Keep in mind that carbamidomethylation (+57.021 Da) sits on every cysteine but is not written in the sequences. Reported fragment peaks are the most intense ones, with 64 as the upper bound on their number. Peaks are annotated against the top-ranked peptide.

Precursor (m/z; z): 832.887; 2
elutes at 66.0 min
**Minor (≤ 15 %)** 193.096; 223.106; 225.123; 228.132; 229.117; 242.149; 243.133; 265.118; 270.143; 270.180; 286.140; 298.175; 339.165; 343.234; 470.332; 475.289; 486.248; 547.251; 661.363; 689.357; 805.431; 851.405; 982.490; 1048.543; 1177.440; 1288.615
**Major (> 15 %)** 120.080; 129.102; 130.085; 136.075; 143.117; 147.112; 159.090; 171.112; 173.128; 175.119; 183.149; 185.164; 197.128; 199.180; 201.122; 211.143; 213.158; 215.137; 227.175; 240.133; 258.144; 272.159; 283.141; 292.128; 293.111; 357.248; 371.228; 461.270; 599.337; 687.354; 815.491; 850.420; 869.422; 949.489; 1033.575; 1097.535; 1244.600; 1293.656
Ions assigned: y1 +K = 147.112; y4 +SVQ = 461.270; y7 +CFT = 869.422; y8 +I = 982.490; y9 +D = 1097.535; y10 +F = 1244.600; b3 +AGY = 292.128; y1-H2O = 129.102; y1-NH3 = 130.085; y2-NH3 = 258.144; y7-H2O = 851.405; immonium F = 120.080; immonium Y = 136.075
First choice: AGYEFDICFTSVQK
How sure: 0.99
PTMs: only the fixed ones
Formula: C75H109N17O24S
Matched intensity: 27%
From protein: Phosphoglycerate mutase 1 (PGAM1, P18669)
Neutral mass: 1663.759 Da
Order not shown by the fragments: A1-Y3, C8-T10, S11-Q13

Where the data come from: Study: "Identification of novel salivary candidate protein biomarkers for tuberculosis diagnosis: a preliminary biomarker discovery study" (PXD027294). The specimen is from Homo sapiens. Enzyme used for proteolysis: trypsin. Fragment spectra were generated by HCD and measured on Q Exactive.